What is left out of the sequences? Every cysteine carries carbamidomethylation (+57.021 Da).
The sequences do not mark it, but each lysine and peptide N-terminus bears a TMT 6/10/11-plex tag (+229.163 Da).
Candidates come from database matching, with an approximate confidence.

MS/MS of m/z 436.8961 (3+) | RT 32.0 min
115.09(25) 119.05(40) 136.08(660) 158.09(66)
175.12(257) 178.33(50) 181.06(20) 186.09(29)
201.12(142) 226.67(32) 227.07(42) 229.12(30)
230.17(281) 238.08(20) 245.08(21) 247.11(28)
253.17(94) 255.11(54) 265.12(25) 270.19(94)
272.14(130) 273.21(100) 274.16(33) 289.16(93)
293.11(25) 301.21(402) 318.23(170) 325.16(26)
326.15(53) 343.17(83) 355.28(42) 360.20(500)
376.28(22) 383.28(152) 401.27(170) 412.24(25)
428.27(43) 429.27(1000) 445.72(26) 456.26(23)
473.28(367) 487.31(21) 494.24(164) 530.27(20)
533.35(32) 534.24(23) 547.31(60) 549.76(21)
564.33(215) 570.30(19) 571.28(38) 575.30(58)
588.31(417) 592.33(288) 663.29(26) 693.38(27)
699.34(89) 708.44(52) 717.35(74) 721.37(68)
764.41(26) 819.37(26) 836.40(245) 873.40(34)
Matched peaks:
175.12 y1 +R
289.16 y2 +N
360.20 y3 +A
473.28 y4 +I
588.31 y5 +D
717.35 y6 +E
301.21 b1 +A
429.27 b2 +Q
592.33 b3 +Y
721.37 b4 +E
836.40 b5 +D
158.09 y1-NH3
272.14 y2-NH3
343.17 y3-NH3
456.26 y4-NH3
570.30 y5-H2O
571.28 y5-NH3
699.34 y6-H2O
412.24 b2-NH3
575.30 b3-NH3
819.37 b5-NH3
273.21 a1
401.27 a2
564.33 a3
693.38 a4
186.09 internal AN
201.12 internal DI-CO
227.07 internal ED-H2O
229.12 internal DI
245.08 internal ED
265.12 internal YE-CO
293.11 internal YE
136.08 imm. Y
230.17 tag ion
Proposed sequence: AQYEDIANR (confidence 0.99)
Theoretical neutral mass: 1307.6673 Da; Precursor error: -0.6 ppm; Explained intensity: 80%; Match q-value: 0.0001

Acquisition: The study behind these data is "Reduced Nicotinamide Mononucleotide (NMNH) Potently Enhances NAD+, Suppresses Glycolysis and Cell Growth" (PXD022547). Origin (species): Homo sapiens. Sample conditions: material: cultured cells. Proteolytic enzyme: trypsin. Acquisition details: instrument Orbitrap Fusion Lumos, fragmentation HCD.